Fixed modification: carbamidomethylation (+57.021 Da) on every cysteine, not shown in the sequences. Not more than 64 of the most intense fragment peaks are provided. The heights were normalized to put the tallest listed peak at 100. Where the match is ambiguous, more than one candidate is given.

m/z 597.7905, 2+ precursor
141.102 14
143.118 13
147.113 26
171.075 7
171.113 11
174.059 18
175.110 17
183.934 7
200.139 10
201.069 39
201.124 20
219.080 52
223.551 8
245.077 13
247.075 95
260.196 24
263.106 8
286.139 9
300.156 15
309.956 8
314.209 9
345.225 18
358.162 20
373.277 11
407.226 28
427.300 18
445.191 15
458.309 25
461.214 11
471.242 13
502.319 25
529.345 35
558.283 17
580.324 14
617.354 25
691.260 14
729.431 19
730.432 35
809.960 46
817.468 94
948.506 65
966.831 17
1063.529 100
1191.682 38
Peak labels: 147.113: y1 +K | 260.196: y2 +I | 373.277: y3 +I | 502.319: y4 +E | 617.354: y5 +D | 730.432: y6 +L | 817.468: y7 +S | 948.506: y8 +M | 1063.529: y9 +D | 247.075: b2 +MD | 219.080: a2 | 201.124: int. SL | 245.077: int. DE | 358.162: int. LDE | 445.191: int. SLDE | 471.242: int. LDEI
Match: MDMSLDEIIK
Assignment confidence: firm, 99%
Elemental formula: C50H87N11O18S2 | Calculated monoisotopic mass: 1193.5672 Da | Precursor mass error: -0.6 ppm | Cleavages seen: 9 of 9 | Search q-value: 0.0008 | Precursor neutral mass: 1193.566 Da

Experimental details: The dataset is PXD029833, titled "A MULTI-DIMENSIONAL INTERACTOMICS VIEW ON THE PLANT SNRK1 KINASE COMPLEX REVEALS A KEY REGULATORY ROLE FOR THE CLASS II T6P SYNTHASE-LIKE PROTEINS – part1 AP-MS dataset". Sample origin: Arabidopsis thaliana. The digest was prepared with trypsin.